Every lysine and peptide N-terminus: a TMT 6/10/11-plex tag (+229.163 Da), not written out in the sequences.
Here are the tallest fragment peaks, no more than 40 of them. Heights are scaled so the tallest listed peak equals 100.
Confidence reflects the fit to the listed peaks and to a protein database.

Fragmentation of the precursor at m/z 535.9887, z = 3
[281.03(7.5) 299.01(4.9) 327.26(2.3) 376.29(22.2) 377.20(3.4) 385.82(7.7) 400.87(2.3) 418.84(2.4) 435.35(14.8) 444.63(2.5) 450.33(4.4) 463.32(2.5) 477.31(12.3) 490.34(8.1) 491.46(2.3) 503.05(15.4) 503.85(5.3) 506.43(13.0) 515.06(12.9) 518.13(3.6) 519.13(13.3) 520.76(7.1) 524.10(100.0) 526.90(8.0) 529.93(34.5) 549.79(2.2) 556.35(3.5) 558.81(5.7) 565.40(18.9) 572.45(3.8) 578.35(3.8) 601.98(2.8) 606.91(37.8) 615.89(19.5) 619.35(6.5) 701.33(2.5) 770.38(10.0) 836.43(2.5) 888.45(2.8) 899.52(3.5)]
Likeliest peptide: LLNTVEETTK - 99%
Theoretical neutral mass: 1604.9391 Da | Explained intensity: 48% | Bond coverage: 6 of 9 | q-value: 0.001 | Taxon: Homo sapiens | Neutral mass: 1604.944 Da | Residues the ladder does not order: L1-N3, T4-V5
Matched peaks: y1 (376.29); y2 (477.31); y3 (578.35); y5 (836.43); y5^2 (418.84); y7^2 (519.13); b5 (770.38); b5^2 (385.82); b6 (899.52); b6^2 (450.33); b7^2 (515.06); b8^2 (565.40); b9^2 (615.89); b9-H2O^2 (606.91); p-H2O^3 (529.93); y1 isotope (377.20)

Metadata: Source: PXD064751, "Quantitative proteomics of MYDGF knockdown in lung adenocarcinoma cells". Derived from Homo sapiens. Digested with trypsin. Mass spectrometer Orbitrap Fusion Lumos, fragmentation CID. Expect fragment mass errors of up to 0.5 m/z.